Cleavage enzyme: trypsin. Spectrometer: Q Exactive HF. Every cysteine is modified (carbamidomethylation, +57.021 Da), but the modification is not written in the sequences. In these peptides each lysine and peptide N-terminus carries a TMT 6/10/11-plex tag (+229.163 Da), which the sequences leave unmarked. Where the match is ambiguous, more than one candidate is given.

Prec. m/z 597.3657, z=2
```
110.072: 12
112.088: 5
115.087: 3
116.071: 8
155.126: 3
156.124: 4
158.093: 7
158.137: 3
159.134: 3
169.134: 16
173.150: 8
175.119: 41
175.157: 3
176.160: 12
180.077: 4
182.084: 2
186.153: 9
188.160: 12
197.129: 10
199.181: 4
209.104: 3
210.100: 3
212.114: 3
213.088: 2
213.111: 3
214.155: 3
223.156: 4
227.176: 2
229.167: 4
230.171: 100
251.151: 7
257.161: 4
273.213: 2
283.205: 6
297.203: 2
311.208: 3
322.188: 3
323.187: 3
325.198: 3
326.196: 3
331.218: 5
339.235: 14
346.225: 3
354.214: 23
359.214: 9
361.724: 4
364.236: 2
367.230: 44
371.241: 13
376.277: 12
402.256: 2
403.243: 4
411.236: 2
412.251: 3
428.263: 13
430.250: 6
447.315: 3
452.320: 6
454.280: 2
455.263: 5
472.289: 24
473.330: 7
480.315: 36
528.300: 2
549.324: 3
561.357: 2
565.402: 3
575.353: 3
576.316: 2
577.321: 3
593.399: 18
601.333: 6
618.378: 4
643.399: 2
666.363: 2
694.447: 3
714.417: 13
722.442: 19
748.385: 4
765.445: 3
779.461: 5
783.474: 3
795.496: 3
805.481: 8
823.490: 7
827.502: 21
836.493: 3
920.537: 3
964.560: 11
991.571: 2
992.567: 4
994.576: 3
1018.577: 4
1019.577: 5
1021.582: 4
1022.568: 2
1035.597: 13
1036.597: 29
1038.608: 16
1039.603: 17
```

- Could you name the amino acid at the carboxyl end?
  Arginine [R].

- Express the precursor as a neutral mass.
  1192.717 Da. Working: subtract the proton mass 1.00728 from the m/z, then multiply by 2.

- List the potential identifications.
  HLIETPVR (prob. 0.99)

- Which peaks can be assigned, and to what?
  immonium H = 110.072; immonium R-NH3 = 112.088; y1-NH3 = 158.093; internal PV-CO = 169.134; y1 = 175.119; internal PV = 197.129; internal LI-CO = 199.181; internal LI = 227.176; whole tag = 230.171; y2-NH3 = 257.161; a1 = 339.235; y3-NH3 = 354.214; b4++ = 361.724; b1 = 367.230; y3 = 371.241; b5-H2O++ = 403.243; b5++ = 412.251; a2 = 452.320; y4-H2O = 454.280; y4-NH3 = 455.263; y4 = 472.289; b2 = 480.315; a3 = 565.402; b3 = 593.399; y5 = 601.333; a4 = 694.447; y6 = 714.417; b4 = 722.442; a5 = 795.496; b5-H2O = 805.481; b5 = 823.490; y7 = 827.502; b6 = 920.537